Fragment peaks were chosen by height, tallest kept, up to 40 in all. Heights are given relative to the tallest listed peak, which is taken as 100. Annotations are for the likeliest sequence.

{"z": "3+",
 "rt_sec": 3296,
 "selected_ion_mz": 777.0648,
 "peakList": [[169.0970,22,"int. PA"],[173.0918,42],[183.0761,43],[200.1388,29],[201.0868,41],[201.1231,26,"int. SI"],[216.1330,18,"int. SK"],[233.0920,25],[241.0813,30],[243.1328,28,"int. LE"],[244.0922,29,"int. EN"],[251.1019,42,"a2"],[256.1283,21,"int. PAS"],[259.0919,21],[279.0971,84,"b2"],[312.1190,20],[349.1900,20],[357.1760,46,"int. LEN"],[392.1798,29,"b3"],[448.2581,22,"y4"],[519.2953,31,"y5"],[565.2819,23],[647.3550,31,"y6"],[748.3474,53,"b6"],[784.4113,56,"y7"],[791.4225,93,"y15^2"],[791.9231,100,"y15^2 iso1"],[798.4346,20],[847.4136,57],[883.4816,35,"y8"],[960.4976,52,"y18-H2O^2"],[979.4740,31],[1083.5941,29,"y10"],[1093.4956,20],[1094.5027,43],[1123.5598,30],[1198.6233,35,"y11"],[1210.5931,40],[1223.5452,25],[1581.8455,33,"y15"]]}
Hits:
1. YDLENLPASKDSIVHQAGMLK (confident, 99%)
Molecular formula: C102H165N27O33S
Precursor error: -2.5 ppm
Explained intensity: 62%
Bonds covered: 10 of 20
Precursor neutral mass: 2328.173 Da

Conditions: Species of origin: Homo sapiens. The sample: clinical group: rheumatoid arthritis; material: CD4+ T cells; treatment: tocilizumab; time: 4 months; method: LC-MS/MS Q Exactive. Precursor fragmentation: HCD.